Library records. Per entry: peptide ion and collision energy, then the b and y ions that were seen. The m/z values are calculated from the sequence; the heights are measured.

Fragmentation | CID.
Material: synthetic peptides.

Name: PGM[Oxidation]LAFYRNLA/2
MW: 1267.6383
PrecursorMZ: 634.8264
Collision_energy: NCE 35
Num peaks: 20
302.117 100 b3
317.182 20 y3
415.201 90 b4
427.730 10 y7^2
473.283 100 y4
476.739 70 b8^2
484.272 20 y8^2
486.238 130 b5
533.761 350 b9^2
557.789 90 y9^2
586.300 40 y10^2
590.303 999 b10^2
783.415 300 y6
796.370 50 b7
854.452 240 y7
952.471 60 b8
967.536 110 y8
1066.514 30 b9
1114.571 20 y9
1171.593 30 y10

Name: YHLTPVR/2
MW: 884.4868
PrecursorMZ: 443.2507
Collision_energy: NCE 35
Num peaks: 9
175.119 30 y1
301.130 909 b2
361.719 470 y6^2
371.240 120 y3
414.214 330 b3
472.288 460 y4
515.261 60 b4
585.372 999 y5
711.382 30 b6

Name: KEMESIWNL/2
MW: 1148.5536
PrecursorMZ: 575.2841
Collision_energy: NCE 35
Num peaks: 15
246.145 100 y2
258.145 10 b2
389.185 40 b3
432.224 250 y3
452.715 240 b7^2
509.737 999 b8^2
518.228 190 b4
545.308 50 y4
605.260 60 b5
632.340 70 y5
718.344 440 b6
761.383 30 y6
892.423 10 y7
904.423 370 b7
1018.466 140 b8

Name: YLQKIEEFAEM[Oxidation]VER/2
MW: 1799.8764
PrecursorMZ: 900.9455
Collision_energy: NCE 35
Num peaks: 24
277.155 36 b2
304.162 36 y2
403.230 18 y3
405.213 145 b3
533.308 164 b4
550.265 109 y4
646.392 454 b5
679.308 182 y5
698.842 127 y11^2
750.345 236 y6
762.872 164 y12^2
775.435 236 b6
819.414 73 y13^2
1026.456 327 y8
1051.546 145 b8
1122.583 109 b9
1155.499 999 y9
1251.626 127 b10
1268.583 599 y10
1396.678 218 y11
1398.661 54 b11
1497.729 36 b12
1524.736 54 y12
1626.772 73 b13

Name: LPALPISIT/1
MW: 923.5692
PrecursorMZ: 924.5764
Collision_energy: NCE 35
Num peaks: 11
282.181 30 b3
320.182 50 y3
395.265 110 b4
492.318 440 b5
530.318 989 y5
605.402 320 b6
643.403 130 y6
692.434 450 b7
714.440 10 y7
805.518 999 b8
811.492 150 y8

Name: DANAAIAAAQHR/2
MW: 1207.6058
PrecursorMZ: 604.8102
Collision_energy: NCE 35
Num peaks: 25
175.119 20 y1
187.071 10 b2
301.114 90 b3
312.178 90 y2
327.178 50 y6^2
372.151 150 b4
383.720 20 y7^2
419.238 40 y8^2
440.236 170 y3
443.188 270 b5
454.757 100 y9^2
511.274 490 y4
517.754 10 b11^2
547.297 120 y11^2
556.273 160 b6
582.311 450 y5
627.310 60 b7
653.348 999 y6
698.347 70 b8
766.432 649 y7
769.384 60 b9
837.469 360 y8
897.442 20 b10
908.506 70 y9
1034.501 80 b11

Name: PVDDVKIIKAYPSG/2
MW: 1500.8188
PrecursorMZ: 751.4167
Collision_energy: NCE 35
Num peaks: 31
260.124 325 y3
312.155 87 b3
368.205 25 y7^2
384.219 37 b7^2
423.187 150 y4
427.182 287 b4
440.761 12 b8^2
488.795 37 y9^2
494.225 37 y5
504.808 50 b9^2
526.251 200 b5
538.329 50 y10^2
540.327 37 b10^2
595.843 62 y11^2
622.320 450 y6
653.356 262 y12^2
654.346 237 b6
670.385 212 b12^2
702.890 262 y13^2
713.901 999 b13^2
735.404 250 y7
767.430 175 b7
848.488 300 y8
880.514 337 b8
976.583 387 y9
1008.609 125 b9
1075.651 212 y10
1079.646 212 b10
1190.678 62 y11
1242.709 924 b11
1305.705 62 y12

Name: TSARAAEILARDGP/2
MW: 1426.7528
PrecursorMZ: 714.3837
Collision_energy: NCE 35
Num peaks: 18
416.225 40 b4
444.220 20 y4
515.257 50 y5
558.299 30 b6
570.828 70 b11^2
584.825 20 y11^2
620.344 40 y12^2
628.341 999 y6
656.852 100 b13^2
663.860 10 y13^2
687.342 160 b7
741.425 170 y7
800.426 60 b8
870.468 60 y8
913.510 80 b9
941.505 90 y9
984.547 60 b10
1012.542 130 y10

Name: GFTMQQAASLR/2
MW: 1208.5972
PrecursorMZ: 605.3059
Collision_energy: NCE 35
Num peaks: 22
175.119 55 y1
205.097 55 b2
288.203 260 y2
306.145 246 b3
375.235 999 y3
387.217 96 y7^2
437.185 68 b4
446.272 575 y4
452.737 137 y8^2
503.261 931 y9^2
517.309 493 y5
565.244 164 b5
576.795 55 y10^2
645.368 520 y6
693.302 178 b6
764.340 260 b7
773.426 739 y7
835.377 534 b8
904.467 315 y8
922.409 110 b9
1005.515 164 y9
1035.493 150 b10

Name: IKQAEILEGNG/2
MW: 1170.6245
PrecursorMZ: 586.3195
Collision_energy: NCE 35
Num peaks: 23
190.082 20 y2
242.186 120 b2
247.104 100 y3
285.666 10 b5^2
342.208 50 b6^2
370.245 80 b3
376.146 350 y4
398.750 20 b7^2
441.282 100 b4
463.271 180 b8^2
489.230 969 y5
491.782 110 b9^2
529.777 90 y10^2
548.803 929 b10^2
570.325 509 b5
602.314 280 y6
683.409 999 b6
731.357 110 y7
796.493 709 b7
802.394 40 y8
925.535 470 b8
930.453 170 y9
982.557 90 b9